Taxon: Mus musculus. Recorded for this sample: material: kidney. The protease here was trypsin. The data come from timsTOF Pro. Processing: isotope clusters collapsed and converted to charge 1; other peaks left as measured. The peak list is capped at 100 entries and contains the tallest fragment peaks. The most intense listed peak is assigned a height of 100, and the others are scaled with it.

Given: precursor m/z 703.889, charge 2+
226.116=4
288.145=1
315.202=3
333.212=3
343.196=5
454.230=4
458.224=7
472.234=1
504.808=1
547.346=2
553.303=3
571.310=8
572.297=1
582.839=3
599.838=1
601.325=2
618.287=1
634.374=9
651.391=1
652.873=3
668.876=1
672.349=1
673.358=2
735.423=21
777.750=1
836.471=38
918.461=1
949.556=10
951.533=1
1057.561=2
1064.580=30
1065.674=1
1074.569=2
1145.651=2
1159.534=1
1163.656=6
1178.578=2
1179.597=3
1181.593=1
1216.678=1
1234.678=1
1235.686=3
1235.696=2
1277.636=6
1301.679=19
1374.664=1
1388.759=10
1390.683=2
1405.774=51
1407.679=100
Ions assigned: 333.21 is y3, 547.35 is y4, 634.37 is y5, 735.42 is y6, 836.47 is y7, 949.56 is y8, 1064.58 is y9, 1163.66 is y10, 1234.68 is y11, 343.20 is b4, 458.22 is b5, 571.31 is b6, 672.35 is b7, 1074.57 is b10, 315.20 is y3-H2O, 1145.65 is y10-H2O, 1216.68 is y11-H2O, 226.12 is b3-H2O, 553.30 is b6-H2O, 572.30 is b11-H2O²⁺
Candidate: ATAVDITTSK(+86.04)SVK, probability 90%
Elemental formula: C60H107N15O23
Calculated mass: 1405.7664 Da
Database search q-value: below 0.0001
From protein: Heat shock 70 kDa protein 12A (Hspa12a, Q8K0U4)
Residues: 655-667
Organism: Mus musculus
Measured neutral mass: 1405.763 Da